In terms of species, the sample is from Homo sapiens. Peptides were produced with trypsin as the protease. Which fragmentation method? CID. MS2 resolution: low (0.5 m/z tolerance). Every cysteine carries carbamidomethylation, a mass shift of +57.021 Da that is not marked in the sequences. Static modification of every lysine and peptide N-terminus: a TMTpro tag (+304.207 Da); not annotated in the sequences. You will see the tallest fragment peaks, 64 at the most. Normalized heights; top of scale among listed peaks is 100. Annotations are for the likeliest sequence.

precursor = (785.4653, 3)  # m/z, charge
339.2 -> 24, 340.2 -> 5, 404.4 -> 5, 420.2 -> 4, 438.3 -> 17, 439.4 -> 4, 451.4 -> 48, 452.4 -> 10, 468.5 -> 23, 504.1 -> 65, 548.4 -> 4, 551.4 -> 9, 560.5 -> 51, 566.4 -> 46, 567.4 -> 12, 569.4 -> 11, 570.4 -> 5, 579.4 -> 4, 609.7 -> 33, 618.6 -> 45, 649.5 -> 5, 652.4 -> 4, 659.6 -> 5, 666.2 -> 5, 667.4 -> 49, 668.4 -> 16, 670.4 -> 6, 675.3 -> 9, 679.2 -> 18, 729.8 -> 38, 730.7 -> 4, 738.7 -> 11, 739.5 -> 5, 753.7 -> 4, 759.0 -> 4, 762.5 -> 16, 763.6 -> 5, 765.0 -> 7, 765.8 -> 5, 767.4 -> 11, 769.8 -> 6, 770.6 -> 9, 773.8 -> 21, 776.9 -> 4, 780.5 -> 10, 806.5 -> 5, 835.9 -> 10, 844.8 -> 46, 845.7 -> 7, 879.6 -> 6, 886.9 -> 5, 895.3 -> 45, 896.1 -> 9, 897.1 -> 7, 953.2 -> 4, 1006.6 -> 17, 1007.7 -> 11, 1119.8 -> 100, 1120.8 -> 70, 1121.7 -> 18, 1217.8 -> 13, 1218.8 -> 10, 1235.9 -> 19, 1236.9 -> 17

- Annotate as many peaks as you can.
  451.4 [y1 +K], 566.4 [y2 +D], 667.4 [y3 +T], 780.5 [y4 +L], 879.6 [y5 +V], 1235.9 [y9], 618.6 [y9²⁺], 404.4 [b1 +V], 806.5 [b5], 468.5 [b6²⁺ +E], 1006.6 [b7 +A], 504.1 [b7²⁺], 1119.8 [b8 +L], 560.5 [b8²⁺], 659.6 [b10²⁺ +PT], 738.7 [b12²⁺ +GT], 844.8 [b14²⁺ +VL], 895.3 [b15²⁺ +T], 548.4 [y2-H2O], 649.5 [y3-H2O], 762.5 [y4-H2O], 551.4 [b8-H2O²⁺], 679.2 [b11-H2O²⁺], 675.3 [y10²⁺ or b4-H2O], 452.4 [y1 M+1], 567.4 [y2 M+1], 668.4 [y3 M+1], 1007.7 [b7 M+1], 1120.8 [b8 M+1], 1236.9 [y9 M+1]

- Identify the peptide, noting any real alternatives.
  VTTSLEALPTGTVLTDK [secure, 99%]

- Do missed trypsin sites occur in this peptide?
  Missed sites: 0.

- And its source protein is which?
  Serine/threonine-protein kinase VRK3 (VRK3, Q8IV63), residues 145 to 161.